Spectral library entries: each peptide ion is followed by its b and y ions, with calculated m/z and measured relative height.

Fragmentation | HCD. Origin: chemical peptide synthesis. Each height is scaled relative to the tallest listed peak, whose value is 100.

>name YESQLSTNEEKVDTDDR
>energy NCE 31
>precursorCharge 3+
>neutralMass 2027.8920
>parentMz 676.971
No.	mass/charge	I [%]	annotation
1	175.1190	47	y1
2	290.1459	77	y2
3	293.1132	85	b2
4	380.1452	14	b3
5	506.2205	30	y4
6	610.7731	12	y10^2
7	621.2474	38	y5
8	655.2990	7	b11^2
9	661.2969	23	y11^2
10	704.8130	81	y12^2
11	720.3159	36	y6
12	761.3550	54	y13^2
13	825.3843	12	y14^2
14	848.4108	22	y7
15	868.9003	100	y15^2
16	933.4216	22	y16^2
17	977.4534	19	y8
18	1106.4960	11	y9
19	1220.5389	14	y10
20	1408.6187	16	y12
21	1521.7028	7	y13

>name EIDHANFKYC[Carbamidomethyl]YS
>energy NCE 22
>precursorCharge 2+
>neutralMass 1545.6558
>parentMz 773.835
No.	mass/charge	I [%]	annotation
1	243.1339	2	b2
2	269.1132	11	y2
3	358.1609	2	b3
4	429.1439	25	y3
5	495.2198	16	b4
6	559.7669	4	b9^2
7	566.2569	22	b5
8	592.2072	14	y4
9	595.2584	31	y9^2
10	639.7822	50	b10^2
11	652.7719	36	y10^2
12	680.2998	14	b6
13	709.3139	7	y11^2
14	720.3021	13	y5
15	721.3139	100	b11^2
16	827.3682	28	b7
17	867.3705	12	y6
18	955.4632	23	b8
19	981.4135	20	y7
20	1052.4506	16	y8
21	1118.5265	15	b9
22	1189.5095	6	y9
23	1278.5571	7	b10
24	1304.5365	3	y10

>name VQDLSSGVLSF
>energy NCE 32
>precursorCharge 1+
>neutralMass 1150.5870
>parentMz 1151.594
No.	mass/charge	I [%]	annotation
1	166.0863	4	y1
2	228.1343	33	b2
3	253.1183	7	y2
4	343.1612	100	b3
5	366.2024	6	y3
6	456.2453	25	b4
7	543.2773	13	b5
8	609.3243	4	y6
9	630.3093	5	b6
10	687.3308	38	b7
11	786.3992	29	b8
12	899.4833	7	b9

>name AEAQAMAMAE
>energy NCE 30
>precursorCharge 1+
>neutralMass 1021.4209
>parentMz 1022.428
No.	mass/charge	I [%]	annotation
1	201.0870	84	b2
2	219.0975	24	y2
3	272.1241	83	b3
4	400.1827	76	b4
5	471.2198	100	b5
6	602.2603	78	b6
7	673.2974	99	b7
8	804.3379	24	b8

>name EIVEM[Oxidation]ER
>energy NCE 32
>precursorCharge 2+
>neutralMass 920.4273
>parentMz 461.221
No.	mass/charge	I [%]	annotation
1	175.1190	14	y1
2	243.1339	19	b2
3	290.6234	1	y4^2
4	304.1616	14	y2
5	340.1576	14	y5^2
6	451.1969	41	y3
7	580.2396	100	y4
8	679.3079	93	y5
9	792.3920	1	y6

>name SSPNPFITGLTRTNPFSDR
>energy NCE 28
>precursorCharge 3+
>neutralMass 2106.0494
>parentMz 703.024
No.	mass/charge	I [%]	annotation
1	175.0713	5	b2
2	175.1190	3	y1
3	386.1670	2	b4
4	547.2729	1	y9^2
5	621.2991	2	y5
6	632.3256	7	y11^2
7	682.8495	17	y12^2
8	739.3915	9	y13^2
9	812.9257	6	y14^2
10	861.4521	100	y15^2
11	918.4736	11	y16^2
12	966.9999	18	y17^2